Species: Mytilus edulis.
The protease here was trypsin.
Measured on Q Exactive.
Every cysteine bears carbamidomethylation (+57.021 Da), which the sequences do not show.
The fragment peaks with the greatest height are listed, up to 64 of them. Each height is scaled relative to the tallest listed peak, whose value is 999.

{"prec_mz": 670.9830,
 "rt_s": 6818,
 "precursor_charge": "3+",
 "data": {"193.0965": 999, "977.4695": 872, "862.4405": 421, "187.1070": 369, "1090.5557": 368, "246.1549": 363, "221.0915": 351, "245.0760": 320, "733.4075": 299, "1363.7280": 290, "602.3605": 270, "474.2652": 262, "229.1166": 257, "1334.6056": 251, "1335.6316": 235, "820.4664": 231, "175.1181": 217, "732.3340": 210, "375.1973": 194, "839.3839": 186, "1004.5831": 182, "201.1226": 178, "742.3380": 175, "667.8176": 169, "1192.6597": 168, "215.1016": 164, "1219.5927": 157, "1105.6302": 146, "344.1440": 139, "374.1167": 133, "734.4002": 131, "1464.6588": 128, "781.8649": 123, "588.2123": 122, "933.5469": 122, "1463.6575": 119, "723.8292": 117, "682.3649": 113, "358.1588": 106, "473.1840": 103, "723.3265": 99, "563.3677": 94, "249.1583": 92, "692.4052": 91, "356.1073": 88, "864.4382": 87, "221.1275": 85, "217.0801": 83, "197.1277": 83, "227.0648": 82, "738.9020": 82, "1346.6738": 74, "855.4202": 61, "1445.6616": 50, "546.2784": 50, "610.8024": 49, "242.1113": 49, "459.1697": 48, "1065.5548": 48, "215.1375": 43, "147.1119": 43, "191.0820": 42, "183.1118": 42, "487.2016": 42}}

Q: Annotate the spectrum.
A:
- 193.10: a2
- 977.47: y8
- 862.44: y7
- 187.11: internal-DV-CO
- 1090.56: y9
- 246.15: y2
- 221.09: b2
- 245.08: internal-ED
- 602.36: y5
- 474.27: y4
- 229.12: internal-LD
- 175.12: y1
- 732.33: y12 2+
- 375.20: y3
- 839.38: y14 2+
- 201.12: internal-LD-CO
- 667.82: y11 2+
- 215.10: internal-DV
- 1219.59: y10
- 344.14: internal-DVE
- 374.12: internal-EDE
- 1464.66: y12 iso1
- 781.86: y13 2+
- 1463.66: y12
- 723.83: y12-NH3 2+
- 358.16: internal-DEI
- 473.18: internal-VEDE
- 723.33: y12-H2O 2+
- 356.11: internal-EDE-H2O
- 217.08: internal-ED-CO
- 227.06: internal-ED-H2O
- 1445.66: y12-H2O
- 459.17: internal-DVED
- 487.20: internal-EDEI

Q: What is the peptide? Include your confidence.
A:
* GYLDVEDEIDEMKVEAR (99%)

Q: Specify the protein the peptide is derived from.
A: SLC2A1 (MEDL_19774, A0A8S3RGE2), residues 316 to 332.

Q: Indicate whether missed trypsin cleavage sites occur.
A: No cut occurred after K13, so the count is 1.

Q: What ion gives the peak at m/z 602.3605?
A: Ion y5 is the peak at m/z 602.3605: the last 5 residues (KVEAR), charge 1+.

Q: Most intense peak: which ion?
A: The peak at m/z 193.0965 is a2: the first 2 residues (GY), charge 1+, minus CO.